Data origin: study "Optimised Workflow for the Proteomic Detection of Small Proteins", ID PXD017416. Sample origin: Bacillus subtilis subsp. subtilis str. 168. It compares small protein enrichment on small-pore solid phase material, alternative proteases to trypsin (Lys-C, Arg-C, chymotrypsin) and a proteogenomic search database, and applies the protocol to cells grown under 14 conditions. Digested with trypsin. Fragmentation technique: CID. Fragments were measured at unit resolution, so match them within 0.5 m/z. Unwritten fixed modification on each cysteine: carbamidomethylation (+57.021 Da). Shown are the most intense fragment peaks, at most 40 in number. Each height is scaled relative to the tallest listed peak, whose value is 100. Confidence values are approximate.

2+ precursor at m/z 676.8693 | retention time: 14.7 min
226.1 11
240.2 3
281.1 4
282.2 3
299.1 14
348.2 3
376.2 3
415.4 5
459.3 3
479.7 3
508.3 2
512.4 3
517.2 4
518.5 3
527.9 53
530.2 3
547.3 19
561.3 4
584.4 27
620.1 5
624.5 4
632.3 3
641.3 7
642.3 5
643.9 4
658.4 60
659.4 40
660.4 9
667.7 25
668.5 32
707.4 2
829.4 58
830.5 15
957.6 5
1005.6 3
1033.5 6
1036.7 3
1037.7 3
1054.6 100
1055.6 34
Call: NALPKPNAAQSGGK, 0.99
Chemical formula: C57H97N19O19
Error: +2.4 ppm
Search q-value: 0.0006
From protein: Surfactin synthase subunit 2 (srfAB, Q04747)
Residues: 1988-2001
Protein's organism: Bacillus subtilis
Measured neutral mass: 1351.724 Da
Peak assignments: 348.2: y(4); 547.3: y(6); 829.4: y(9); 415.4: y(9)++; 957.6: y(10); 1054.6: y(11); 527.9: y(11)++; 584.4: y(12)++; 299.1: b(3); 1005.6: b(10); 530.2: y(6)-NH3; 1036.7: y(11)-H2O; 281.1: b(3)-H2O; 707.4: a(7); 667.7: prec-H2O++; 830.5: y(9) M+1; 1055.6: y(11) M+1